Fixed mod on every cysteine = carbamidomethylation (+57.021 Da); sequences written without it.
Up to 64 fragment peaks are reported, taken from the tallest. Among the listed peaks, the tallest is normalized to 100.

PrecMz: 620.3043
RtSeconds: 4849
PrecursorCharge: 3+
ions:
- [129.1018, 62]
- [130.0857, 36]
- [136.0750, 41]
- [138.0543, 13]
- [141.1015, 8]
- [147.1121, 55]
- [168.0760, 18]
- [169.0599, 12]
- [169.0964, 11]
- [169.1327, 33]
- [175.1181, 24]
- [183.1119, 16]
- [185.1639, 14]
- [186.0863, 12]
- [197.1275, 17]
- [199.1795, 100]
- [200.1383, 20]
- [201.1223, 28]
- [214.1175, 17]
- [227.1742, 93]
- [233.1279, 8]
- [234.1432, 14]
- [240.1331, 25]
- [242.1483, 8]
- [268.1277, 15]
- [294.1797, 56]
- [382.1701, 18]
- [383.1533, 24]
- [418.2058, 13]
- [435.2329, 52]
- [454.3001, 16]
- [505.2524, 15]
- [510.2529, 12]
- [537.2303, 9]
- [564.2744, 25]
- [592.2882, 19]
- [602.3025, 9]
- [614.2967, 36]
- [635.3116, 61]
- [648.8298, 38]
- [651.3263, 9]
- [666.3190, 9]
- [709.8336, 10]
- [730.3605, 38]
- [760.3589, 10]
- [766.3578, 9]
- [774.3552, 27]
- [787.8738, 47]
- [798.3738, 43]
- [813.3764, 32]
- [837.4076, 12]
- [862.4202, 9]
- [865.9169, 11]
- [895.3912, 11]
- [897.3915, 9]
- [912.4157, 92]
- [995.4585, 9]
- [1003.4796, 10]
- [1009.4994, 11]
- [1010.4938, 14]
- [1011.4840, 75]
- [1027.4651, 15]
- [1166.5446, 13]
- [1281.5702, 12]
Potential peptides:
1. QGVDYIRPYQESEFK	99%
Modified residues: none | Chemical formula: C84H123N21O27 | Calculated mass: 1857.8897 Da | Mass error: +0.7 ppm | Intensity explained: 39% | Backbone bonds with an ion: 10 of 14 | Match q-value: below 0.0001 | Neutral mass: 1857.891 Da | Order taken from the database: P8-E11, S12-E13
Assignments:
129.1018	y1-H2O
294.1797	y2
147.1121	y1
787.8738	y12++
136.0750	Y immonium
648.8298	y10++
730.3605	y11++
614.2967	prec-H2O+++
130.0857	y1-NH3
774.3552	b13-H2O++
383.1533	b4-NH3
592.2882	y9++
382.1701	b4-H2O
168.0760	b2-H2O
1027.4651	y8
268.1277	b3-NH3
1166.5446	y9-NH3
510.2529	y4
169.0599	b2-NH3
186.0863	b2
837.4076	y13++
865.9169	y14++
709.8336	b12-H2O++
666.3190	b11-H2O++

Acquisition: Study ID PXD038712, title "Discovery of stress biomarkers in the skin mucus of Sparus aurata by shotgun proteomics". Sample: Sparus aurata. Gilthead seabream were exposed to mild and more intense levels of different stressors (overcrowding, repeated net-handling, hypoxia) in triplicate tanks, with four fish per tank sampled. Skin mucus proteomes were profiled by shotgun proteomics to find minimally invasive stress biomarkers and stress-related pathway changes. Sample details: material: skin mucus; treatment: hypoxia. Proteins were digested with trypsin. Data acquired on Q Exactive.